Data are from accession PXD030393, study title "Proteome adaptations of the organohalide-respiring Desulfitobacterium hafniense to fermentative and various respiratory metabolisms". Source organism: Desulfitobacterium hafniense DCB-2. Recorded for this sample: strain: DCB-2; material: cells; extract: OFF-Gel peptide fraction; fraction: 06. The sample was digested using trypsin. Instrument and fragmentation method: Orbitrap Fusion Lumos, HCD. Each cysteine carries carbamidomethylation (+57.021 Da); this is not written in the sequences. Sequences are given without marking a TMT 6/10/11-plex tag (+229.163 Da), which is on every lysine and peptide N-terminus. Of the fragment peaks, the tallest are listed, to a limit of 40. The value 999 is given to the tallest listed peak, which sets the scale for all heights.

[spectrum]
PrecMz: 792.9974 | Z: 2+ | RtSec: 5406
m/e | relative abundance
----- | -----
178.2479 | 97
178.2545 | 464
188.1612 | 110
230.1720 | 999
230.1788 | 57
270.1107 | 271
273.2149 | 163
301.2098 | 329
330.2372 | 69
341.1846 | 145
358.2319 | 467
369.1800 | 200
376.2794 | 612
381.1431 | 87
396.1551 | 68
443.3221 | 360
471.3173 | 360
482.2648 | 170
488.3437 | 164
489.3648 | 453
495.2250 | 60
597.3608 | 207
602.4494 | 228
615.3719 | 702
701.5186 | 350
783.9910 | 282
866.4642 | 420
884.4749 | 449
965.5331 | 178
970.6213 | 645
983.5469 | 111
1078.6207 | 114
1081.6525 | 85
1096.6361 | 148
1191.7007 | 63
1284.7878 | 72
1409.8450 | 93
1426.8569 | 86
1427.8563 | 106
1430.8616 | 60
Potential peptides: no confident match
Neutral mass: 1583.980 Da